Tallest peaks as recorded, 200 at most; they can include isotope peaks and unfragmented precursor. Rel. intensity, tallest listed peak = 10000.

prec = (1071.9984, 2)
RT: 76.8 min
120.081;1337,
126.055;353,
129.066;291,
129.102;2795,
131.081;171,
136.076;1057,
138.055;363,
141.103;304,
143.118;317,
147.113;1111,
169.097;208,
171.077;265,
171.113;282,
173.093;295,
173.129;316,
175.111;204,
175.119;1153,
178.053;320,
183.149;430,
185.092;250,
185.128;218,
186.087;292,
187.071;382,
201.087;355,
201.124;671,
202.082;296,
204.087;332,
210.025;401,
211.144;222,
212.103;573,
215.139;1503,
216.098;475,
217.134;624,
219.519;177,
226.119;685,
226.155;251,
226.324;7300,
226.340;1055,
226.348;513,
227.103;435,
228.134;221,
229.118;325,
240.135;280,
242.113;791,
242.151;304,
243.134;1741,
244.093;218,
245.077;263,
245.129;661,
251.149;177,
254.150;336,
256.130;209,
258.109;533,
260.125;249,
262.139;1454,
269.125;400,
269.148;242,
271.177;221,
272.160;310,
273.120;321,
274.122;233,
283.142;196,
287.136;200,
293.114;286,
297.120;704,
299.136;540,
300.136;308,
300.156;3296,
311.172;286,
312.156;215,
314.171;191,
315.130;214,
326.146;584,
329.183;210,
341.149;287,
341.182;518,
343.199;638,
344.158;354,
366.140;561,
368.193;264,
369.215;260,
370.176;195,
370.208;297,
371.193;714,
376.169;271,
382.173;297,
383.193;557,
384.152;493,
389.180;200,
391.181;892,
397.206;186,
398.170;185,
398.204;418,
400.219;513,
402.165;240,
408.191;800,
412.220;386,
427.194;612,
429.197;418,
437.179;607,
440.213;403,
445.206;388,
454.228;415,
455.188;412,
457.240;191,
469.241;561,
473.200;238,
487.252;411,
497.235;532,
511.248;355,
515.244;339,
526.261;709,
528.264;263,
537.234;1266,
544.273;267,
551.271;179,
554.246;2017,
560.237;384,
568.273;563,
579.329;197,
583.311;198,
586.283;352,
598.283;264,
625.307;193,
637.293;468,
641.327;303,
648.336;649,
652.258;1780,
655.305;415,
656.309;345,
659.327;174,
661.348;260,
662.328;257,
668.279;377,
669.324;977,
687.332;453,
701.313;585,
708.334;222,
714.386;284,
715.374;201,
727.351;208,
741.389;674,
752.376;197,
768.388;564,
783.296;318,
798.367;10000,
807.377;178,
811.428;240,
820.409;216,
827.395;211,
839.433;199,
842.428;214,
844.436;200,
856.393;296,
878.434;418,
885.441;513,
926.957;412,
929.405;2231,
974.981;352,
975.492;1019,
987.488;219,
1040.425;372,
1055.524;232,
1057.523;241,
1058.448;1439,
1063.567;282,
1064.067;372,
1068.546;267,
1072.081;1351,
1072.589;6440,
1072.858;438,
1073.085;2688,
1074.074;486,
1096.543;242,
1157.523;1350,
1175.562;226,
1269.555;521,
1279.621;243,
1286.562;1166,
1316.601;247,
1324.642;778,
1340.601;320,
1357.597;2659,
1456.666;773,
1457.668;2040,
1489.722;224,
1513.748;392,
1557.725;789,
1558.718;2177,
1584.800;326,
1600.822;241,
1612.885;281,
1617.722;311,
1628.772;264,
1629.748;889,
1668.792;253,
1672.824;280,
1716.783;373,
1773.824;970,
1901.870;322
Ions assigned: imm(F) 120.081, int(GA) 129.066, y1-H2O 129.102, imm(Y) 136.076, int(VA-CO) 143.118, y1 147.113, int(VA) 171.113, int(AT) 173.093, int(TV-CO) 173.129, int(GAG) 186.087, int(EG) 187.071, int(AE) 201.087, int(TV) 201.124, a2 215.139, int(AGS) 216.098, int(PF-CO) 217.134, int(EV) 229.118, int(SAT-H2O) 242.113, b2 243.134, int(ED) 245.077, int(PF) 245.129, int(EGA) 258.109, int(SAT) 260.125, y2 262.139, a3 272.160, int(GAGS) 273.120, int(AGSA) 287.136, int(YE) 293.114, b3 300.156, int(EGAG) 315.130, a4 343.199, b4 371.193, int(MPF) 376.169, y3 391.181, int(PFY) 408.191, int(AEVE) 429.197, a6 487.252, b6-H2O 497.235, b6 515.244, int(PFYE) 537.234, y4 554.246, b7-H2O 568.273, b7 586.283, int(PFYED) 652.258, b8-H2O 669.324, b8 687.332, y5 701.313, b9-H2O 768.388, y6 798.367, b10-H2O 839.433, y7 929.405, y8 1058.448, y9 1157.523, y10 1286.562, y11 1357.597, y12 1456.666, y13 1557.725
Possible identities:
1. LEGAGSATVAEVEMPFYEDK - near certain
Modifications: none | Precursor error: -0.2 ppm | Backbone bonds with an ion: 17 of 19 | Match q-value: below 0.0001 | Taxon: Rattus norvegicus | Observed mass: 2141.982 Da | Order not shown by the fragments: L1-E2, G5-S6

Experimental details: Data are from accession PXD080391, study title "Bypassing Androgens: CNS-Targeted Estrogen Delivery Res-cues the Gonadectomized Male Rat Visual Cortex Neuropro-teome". Source species: Rattus norvegicus. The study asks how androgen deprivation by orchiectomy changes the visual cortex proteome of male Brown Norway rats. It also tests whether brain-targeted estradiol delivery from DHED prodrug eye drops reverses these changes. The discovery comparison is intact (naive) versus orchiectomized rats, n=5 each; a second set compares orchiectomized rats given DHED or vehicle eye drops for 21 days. Experimental condition: strain: Brown Norway; material: visual cortex; treatment: orchiectomy. The digest was prepared with trypsin. Spectra were acquired on Orbitrap Exploris 480.